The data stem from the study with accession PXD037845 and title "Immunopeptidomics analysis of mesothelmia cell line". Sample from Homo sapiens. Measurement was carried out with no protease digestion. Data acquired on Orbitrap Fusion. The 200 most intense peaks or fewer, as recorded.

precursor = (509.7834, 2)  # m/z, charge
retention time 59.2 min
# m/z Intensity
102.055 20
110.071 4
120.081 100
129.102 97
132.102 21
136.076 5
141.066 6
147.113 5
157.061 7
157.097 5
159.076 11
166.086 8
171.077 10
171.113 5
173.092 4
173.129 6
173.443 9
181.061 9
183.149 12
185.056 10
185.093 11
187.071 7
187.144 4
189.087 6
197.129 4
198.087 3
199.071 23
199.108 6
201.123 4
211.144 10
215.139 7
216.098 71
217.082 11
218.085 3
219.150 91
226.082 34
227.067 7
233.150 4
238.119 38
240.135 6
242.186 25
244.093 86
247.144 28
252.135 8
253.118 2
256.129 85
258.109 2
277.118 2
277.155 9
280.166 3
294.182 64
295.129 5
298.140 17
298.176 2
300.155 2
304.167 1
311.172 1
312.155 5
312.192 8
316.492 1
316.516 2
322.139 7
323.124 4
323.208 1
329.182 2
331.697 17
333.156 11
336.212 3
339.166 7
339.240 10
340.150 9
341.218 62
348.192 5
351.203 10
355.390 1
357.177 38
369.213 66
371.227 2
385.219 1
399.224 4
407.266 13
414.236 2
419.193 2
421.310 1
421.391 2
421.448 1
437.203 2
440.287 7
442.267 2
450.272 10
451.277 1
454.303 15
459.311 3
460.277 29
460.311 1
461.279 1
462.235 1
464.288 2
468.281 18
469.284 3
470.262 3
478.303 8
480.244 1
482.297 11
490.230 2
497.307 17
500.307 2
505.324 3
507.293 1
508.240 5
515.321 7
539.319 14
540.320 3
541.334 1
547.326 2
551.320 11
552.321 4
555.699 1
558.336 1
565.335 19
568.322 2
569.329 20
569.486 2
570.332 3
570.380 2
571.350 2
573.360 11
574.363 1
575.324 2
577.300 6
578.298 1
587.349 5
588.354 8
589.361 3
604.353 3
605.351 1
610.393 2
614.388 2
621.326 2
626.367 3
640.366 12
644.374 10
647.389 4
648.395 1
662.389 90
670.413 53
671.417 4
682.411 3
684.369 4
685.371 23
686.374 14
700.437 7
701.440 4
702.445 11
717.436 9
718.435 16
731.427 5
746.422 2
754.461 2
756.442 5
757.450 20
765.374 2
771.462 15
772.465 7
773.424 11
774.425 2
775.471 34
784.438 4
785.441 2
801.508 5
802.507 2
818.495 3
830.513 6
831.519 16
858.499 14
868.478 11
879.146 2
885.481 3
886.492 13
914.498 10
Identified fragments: 166.086 -> y1, 294.182 -> y2, 407.266 -> y3, 478.303 -> y4, 565.335 -> y5, 662.389 -> y6, 331.697 -> y6(2+), 775.471 -> y7, 244.093 -> b2, 357.177 -> b3, 277.155 -> y2-NH3, 547.326 -> y5-H2O, 644.374 -> y6-H2O, 226.082 -> b2-H2O, 227.067 -> b2-NH3, 339.166 -> b3-H2O, 340.150 -> b3-NH3, 437.203 -> b4-NH3, 216.098 -> a2, 329.182 -> a3, 238.119 -> internal PSA-H2O, 256.129 -> internal PSA, 280.166 -> internal LPS-H2O, 298.176 -> internal LPS, 369.213 -> internal LPSA, 497.307 -> internal PSAIK, 102.055 -> imm. E, 120.081 -> imm. F
First choice: NELPSAIKF
Estimated probability: 98%
Modifications: none | Chemical formula: C47H75N11O14 | Monoisotopic mass: 1017.5495 Da | Intensity explained: 41% | Order not fixed by the main ion series: N1-E2